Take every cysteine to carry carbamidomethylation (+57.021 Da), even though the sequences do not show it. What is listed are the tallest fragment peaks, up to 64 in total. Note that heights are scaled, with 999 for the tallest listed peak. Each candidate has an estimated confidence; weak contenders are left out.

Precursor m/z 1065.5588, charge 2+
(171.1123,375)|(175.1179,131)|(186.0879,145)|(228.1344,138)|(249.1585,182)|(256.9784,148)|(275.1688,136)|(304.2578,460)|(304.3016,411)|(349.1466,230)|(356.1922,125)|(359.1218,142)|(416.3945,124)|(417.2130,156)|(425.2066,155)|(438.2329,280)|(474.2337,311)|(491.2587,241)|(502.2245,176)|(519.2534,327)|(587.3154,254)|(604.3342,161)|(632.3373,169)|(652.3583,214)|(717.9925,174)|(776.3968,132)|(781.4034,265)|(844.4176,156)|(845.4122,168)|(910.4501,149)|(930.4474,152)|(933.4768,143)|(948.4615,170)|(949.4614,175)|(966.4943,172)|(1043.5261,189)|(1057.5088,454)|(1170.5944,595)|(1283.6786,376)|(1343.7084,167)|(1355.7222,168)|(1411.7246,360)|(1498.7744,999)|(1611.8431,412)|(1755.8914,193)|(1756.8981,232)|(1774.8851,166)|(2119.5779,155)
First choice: GLGQYISGAILFEETLYQK
Certainty: secure
Mods: none
Monoisotopic mass: 2129.1045 Da
Precursor error: -0.7 ppm
Explained intensity: 58%
Source protein: Fructose-bisphosphate aldolase 1 (ald-1, Q8I8I2)
Location: 68-86
Protein's organism: Toxoplasma gondii
Peak identities: 171.1123 (b2), 186.0879 (GQ internal), 228.1344 (b3), 275.1688 (y2), 349.1466 (GQY internal), 356.1922 (b4), 438.2329 (y3), 491.2587 (a5), 502.2245 (b5-NH3), 519.2534 (b5), 632.3373 (b6), 652.3583 (y5), 776.3968 (b8), 781.4034 (y6), 910.4501 (y7), 1057.5088 (y8), 1170.5944 (y9), 1283.6786 (y10), 1411.7246 (y12), 1498.7744 (y13), 1611.8431 (y14), 1756.8981 (y15-H2O), 1774.8851 (y15)

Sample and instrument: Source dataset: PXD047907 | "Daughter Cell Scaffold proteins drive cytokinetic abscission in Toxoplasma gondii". The sample derives from Toxoplasma gondii GT1. Tachyzoite lysates immunoprecipitated with anti-HA (Protein A beads); inputs urea/trypsin digested, IPs digested with iST kit (Trypsin/LysC); nanoLC C18 90 min gradient on Q Exactive HF, DDA top20 HCD. Recorded for this sample: material: tachyzoites. Protein digestion was performed with trypsin.